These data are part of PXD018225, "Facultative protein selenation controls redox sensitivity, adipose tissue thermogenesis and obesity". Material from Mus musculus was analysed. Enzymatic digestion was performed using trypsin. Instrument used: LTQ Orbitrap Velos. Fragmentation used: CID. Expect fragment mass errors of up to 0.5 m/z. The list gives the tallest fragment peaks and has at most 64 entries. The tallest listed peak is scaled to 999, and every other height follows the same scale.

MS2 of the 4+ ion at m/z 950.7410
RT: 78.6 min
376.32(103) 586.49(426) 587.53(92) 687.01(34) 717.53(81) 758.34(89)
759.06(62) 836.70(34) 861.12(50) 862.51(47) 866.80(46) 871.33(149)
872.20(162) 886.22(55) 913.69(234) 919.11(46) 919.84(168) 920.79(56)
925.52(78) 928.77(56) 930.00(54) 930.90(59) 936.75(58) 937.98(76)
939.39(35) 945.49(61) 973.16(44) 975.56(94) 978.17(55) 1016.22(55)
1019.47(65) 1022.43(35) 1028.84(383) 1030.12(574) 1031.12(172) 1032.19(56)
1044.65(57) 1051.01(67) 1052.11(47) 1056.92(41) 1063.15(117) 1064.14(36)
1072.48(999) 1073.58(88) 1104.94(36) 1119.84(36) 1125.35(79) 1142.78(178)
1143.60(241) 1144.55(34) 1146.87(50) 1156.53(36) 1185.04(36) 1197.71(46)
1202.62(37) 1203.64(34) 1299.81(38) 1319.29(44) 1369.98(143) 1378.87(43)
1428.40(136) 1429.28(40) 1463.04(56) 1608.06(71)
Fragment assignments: y1 376.32; y3 586.49; y4 717.53; y5 945.49; y6 1044.65; y8 1202.62; y11++ 758.34; y13++ 871.33; b16++ 1030.12; b21++ 1299.81; b23++ 1378.87; b24++ 1428.40; b25+++ 1028.84; b26++ 1608.06; b26+++ 1072.48; b23-H2O++ 1369.98; b23-H2O+++ 913.69; b23+++ or y14-NH3++ 919.84; y3 isotope 587.53; y8 isotope 1203.64
Interpretation: (+229.16)-RAQRPTATYC(+125.05)AVTDGIPEPSEGTVC(+125.05)MPLK(+229.16), very likely, 90%
Modifications: a TMT 6/10/11-plex tag on the N-terminus, N-ethylmaleimide on C10, N-ethylmaleimide on C25 and a TMT 6/10/11-plex tag on K29
Elemental formula: C159[13C]8H269N41[15N]2O51S3
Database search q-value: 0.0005
Measured neutral mass: 3798.935 Da